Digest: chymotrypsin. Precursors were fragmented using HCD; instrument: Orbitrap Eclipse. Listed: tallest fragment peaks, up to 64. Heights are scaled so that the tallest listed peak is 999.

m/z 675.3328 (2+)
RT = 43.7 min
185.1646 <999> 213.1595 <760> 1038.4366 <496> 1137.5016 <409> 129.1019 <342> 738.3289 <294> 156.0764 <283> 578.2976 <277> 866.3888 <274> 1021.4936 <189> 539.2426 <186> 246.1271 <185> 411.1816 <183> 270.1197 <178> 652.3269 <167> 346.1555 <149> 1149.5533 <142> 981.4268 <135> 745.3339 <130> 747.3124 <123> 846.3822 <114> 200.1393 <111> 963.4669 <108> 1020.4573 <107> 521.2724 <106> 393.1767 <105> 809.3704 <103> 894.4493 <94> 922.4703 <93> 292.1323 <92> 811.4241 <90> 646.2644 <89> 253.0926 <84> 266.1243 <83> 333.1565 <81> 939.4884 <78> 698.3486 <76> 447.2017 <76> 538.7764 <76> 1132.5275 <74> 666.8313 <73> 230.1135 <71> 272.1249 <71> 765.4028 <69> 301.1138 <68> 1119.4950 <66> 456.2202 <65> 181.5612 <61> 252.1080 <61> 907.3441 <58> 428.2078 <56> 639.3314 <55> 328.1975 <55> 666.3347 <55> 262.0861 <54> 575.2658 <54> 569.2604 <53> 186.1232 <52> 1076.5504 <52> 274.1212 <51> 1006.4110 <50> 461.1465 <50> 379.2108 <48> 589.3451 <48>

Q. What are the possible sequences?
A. VIVGDGAC[Carbamidomethyl]GKTC[Carbamidomethyl]L
Certainty: confident, 99%
Other possibilities: none in contention

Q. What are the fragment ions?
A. 185.1646: a2, 186.1232: internal GK, 213.1595: b2, 262.0861: internal TC[Carbamidomethyl], 272.1249: internal VGD, 292.1323: y2, 301.1138: internal GDGA, 346.1555: internal C[Carbamidomethyl]GK, 393.1767: y3, 447.2017: internal C[Carbamidomethyl]GKT, 521.2724: y4, 569.2604: y11^2, 578.2976: y5, 666.3347: prec-H2O^2, 666.8313: prec-H2O^2 13C, 738.3289: y6, 809.3704: y7, 866.3888: y8, 939.4884: b10-H2O, 981.4268: y9, 1038.4366: y10, 1119.4950: y11-H2O, 1137.5016: y11
Probable co-eluting peptide: C[Carbamidomethyl]IHQILESVNH (2+, m/z 675.34): 156.0764: y1, 270.1197: y2, 274.1212: b2, 411.1816: b3, 456.2202: y4, 539.2426: b4, 652.3269: b5, 698.3486: y6, 894.4493: b7, 1076.5504: y9